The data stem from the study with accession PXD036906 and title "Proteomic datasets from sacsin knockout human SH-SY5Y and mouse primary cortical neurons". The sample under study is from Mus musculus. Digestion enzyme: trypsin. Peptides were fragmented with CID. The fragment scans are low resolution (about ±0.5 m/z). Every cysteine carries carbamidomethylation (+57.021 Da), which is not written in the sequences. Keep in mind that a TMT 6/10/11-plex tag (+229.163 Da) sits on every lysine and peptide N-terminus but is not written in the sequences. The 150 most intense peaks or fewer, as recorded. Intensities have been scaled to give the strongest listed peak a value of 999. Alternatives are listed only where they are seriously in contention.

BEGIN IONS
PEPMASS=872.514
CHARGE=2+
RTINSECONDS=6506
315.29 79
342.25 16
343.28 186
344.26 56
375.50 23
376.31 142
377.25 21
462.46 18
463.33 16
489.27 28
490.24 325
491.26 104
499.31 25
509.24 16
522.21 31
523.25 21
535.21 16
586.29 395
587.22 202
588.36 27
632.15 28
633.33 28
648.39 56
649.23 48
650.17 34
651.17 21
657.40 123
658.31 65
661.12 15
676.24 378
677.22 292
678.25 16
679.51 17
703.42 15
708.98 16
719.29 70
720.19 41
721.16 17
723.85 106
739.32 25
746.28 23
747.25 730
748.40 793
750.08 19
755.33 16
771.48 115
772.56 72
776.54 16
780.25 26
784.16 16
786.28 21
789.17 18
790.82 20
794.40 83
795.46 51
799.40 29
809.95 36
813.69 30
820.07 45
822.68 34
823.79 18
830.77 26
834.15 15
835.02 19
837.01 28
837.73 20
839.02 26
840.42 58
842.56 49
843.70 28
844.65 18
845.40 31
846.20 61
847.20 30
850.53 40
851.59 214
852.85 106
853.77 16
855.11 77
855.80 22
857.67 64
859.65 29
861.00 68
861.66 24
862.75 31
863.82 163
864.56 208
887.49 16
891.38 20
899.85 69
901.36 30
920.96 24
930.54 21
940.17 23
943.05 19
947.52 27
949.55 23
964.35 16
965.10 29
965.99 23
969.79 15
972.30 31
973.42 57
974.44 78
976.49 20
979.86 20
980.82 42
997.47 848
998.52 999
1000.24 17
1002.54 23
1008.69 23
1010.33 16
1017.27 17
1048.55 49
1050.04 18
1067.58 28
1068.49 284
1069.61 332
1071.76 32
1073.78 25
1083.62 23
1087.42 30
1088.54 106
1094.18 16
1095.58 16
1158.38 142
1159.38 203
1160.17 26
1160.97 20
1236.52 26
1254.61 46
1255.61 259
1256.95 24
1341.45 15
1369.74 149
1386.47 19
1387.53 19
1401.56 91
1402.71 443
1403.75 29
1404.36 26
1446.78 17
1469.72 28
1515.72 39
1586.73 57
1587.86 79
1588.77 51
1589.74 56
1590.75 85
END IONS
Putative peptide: IFWAPENAPLK
Est. probability: 99%
Other contenders: none found
Modified residues: only the fixed ones
Cleavages seen: 9 of 10
Observed mass: 1743.013 Da
Specificity: one end was not made by the enzyme
Order not fixed by the main ion series: P5-E6
Annotated peaks: 997.47 = y7, 747.25 = b4, 586.29 = y3, 676.24 = b3, 1069.61 = b7-H2O, 490.24 = b2, 1068.49 = y8, 1255.61 = b9, 587.22 = y3 isotope, 343.28 = b1, 1158.38 = b8, 376.31 = y1, 657.40 = y4, 771.48 = y5, 491.26 = b2 isotope, 1401.56 = y10, 315.29 = a1, 772.56 = y5 isotope, 719.29 = a4, 973.42 = b6, 648.39 = a3, 1254.61 = y9, 1087.42 = b7, 489.27 = y2, 1236.52 = y9-H2O, 377.25 = y1 isotope